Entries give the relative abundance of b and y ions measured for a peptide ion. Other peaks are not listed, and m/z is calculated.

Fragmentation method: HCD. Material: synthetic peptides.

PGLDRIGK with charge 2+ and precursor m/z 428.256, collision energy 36
147.113 9 y1
155.081 19 b2
204.134 6 y2
270.150 2 b5++
317.218 3 y3
383.193 2 b4
473.319 13 y4
539.294 5 b5
588.346 15 y5
701.430 19 y6
709.399 2 b7
758.452 100 y7

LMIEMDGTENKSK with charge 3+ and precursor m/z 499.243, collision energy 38
147.113 36 y1
234.145 45 y2
245.132 100 b2
362.240 30 y3
439.714 8 y8++
476.283 52 y4
505.235 9 y9++
569.756 8 y10++
605.325 40 y5
618.299 6 b5
626.298 8 y11++
706.373 7 y6
763.394 83 y7
878.421 85 y8
1009.462 68 y9
1138.505 36 y10

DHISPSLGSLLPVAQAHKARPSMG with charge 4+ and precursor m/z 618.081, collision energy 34
253.093 8 b2
366.177 8 b3
375.693 2 b7++
391.165 3 y4
404.203 4 b8++
442.232 3 y8++
447.719 3 b9++
450.575 10 y13+++
453.209 9 b4
541.780 2 y10++
547.266 2 y5
577.298 17 y11++
609.330 2 b12++
626.833 9 y12++
637.294 9 b6
675.359 100 y13++
731.901 13 y14++
746.398 8 y7
750.378 3 b7
788.443 3 y15++
807.400 6 b8
831.959 2 y16++
860.470 4 y17++
883.457 8 y8
894.432 11 b9
954.494 6 y9
960.528 5 y19++
1007.516 7 b10
1082.552 3 y10
1120.600 1 b11
1153.589 3 y11